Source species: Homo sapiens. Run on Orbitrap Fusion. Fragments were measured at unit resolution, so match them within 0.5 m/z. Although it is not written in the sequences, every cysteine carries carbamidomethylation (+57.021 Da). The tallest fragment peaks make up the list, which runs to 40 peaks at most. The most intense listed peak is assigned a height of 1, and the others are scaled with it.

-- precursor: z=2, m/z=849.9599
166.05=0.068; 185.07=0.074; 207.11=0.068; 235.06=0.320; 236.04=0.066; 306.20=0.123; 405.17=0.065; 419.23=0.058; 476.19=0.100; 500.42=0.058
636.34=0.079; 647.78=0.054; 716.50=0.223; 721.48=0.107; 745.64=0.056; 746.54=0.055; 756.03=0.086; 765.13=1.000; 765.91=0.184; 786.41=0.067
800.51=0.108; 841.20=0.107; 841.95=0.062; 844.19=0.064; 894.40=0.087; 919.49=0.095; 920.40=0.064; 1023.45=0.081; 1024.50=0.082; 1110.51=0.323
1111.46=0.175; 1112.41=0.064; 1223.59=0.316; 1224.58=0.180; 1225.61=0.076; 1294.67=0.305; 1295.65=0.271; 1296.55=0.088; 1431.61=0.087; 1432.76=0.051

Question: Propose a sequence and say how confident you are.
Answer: VAPHALSEEEK(+8)TTLR(+10) 99%

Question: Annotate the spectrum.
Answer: 765.13 y13++ | 1110.51 y9 | 1223.59 y10 | 1294.67 y11 | 1295.65 y11 iso1 | 716.50 y12++ | 1224.58 y10 iso1 | 1111.46 y9 iso1 | 800.51 y14++ | 841.20 p-H2O++ | 476.19 b5 | 1431.61 y12 | 894.40 y7 | 756.03 y13-H2O++ | 1023.45 y8 | 636.34 y5 | 185.07 y1 | 405.17 b4 | 500.42 y4 | 647.78 y11++ | 1432.76 y12 iso1